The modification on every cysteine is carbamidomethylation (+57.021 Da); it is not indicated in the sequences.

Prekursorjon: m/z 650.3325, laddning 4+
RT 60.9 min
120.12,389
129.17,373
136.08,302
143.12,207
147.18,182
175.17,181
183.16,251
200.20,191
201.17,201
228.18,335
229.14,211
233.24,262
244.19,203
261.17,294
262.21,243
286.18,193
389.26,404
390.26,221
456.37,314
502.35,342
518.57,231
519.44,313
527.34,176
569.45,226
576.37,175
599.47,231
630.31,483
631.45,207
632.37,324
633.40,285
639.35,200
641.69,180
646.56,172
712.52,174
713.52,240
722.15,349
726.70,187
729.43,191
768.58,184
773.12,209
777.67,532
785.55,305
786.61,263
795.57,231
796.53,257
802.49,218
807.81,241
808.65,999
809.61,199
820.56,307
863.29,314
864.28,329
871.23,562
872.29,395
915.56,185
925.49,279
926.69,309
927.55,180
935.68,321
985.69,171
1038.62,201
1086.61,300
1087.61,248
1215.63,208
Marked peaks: [(120.12, "a1+"), (129.17, "y1-H2O+"), (147.18, "y1+"), (233.24, "a2+"), (244.19, "y2-H2O+ or b2-NH3+"), (261.17, "b2+"), (262.21, "y2+"), (389.26, "b3+"), (390.26, "y3+"), (502.35, "b4+"), (527.34, "y4+"), (630.31, "b5+"), (631.45, "b5+ 13C"), (639.35, "y5-NH3+"), (712.52, "b6-NH3+"), (722.15, "y12++"), (729.43, "b6+"), (785.55, "y6+"), (871.23, "y15++"), (915.56, "b8+"), (935.68, "y16++"), (1086.61, "y9+"), (1087.61, "y9+ 13C"), (1215.63, "y10+")]
Peptide call: M(+15.99)LQLQVEGLQNLESTLEEHKDK (99%)
Mass error: +0.1 ppm
Cleavages seen: 15 of 21
Source protein: Thioredoxin domain-containing protein 17 (A0A913WT81)
Position in protein: 7-28
Organism: Exaiptasia diaphana
Observed mass: 2597.301 Da

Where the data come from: The sample was obtained from Exaiptasia diaphana. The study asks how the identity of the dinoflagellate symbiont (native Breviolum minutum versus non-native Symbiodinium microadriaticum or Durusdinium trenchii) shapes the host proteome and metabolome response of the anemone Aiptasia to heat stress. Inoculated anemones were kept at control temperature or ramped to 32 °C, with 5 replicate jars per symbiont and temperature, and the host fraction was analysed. The sample: material: host tissue fraction (symbionts removed). Digestion protease: trypsin. Mass spectrometer Orbitrap Fusion Lumos, fragmentation HCD. MS2 resolution: low (0.5 m/z tolerance).